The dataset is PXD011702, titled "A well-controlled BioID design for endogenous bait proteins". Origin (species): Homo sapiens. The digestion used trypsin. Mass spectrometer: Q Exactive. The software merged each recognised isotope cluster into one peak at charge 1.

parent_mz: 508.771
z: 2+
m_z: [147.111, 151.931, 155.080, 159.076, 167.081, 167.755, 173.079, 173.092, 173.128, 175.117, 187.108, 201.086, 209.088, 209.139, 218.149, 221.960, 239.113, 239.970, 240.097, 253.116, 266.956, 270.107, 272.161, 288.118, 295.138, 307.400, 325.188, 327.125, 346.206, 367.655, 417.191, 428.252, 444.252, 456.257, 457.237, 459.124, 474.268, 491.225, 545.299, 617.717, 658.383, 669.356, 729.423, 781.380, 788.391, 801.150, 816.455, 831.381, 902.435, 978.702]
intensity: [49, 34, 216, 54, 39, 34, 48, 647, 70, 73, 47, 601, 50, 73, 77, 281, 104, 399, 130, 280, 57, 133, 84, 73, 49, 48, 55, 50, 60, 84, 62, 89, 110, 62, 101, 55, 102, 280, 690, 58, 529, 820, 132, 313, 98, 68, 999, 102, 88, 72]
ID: AESALAQQAK [99%]
Modifications: none | Chemical formula: C42H73N13O16 | Calculated mass: 1015.5298 Da | Bonds covered: 8 of 9 | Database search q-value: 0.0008 | Protein: Kinesin-like protein KIF2C (KIF2C, Q99661) | Protein positions: 683-692 | Observed mass: 1015.527 Da | Order taken from the database: A1-E2
Ions assigned: 147.111 [y1], 218.149 [y2], 346.206 [y3], 474.268 [y4], 545.299 [y5], 658.383 [y6], 729.423 [y7], 816.455 [y8], 201.086 [b2], 288.118 [b3], 456.257 [y4-H2O], 457.237 [y4-NH3], 270.107 [b3-H2O], 781.380 [b8-H2O], 173.092 [a2], 159.076 [internal SA], 272.161 [internal SAL]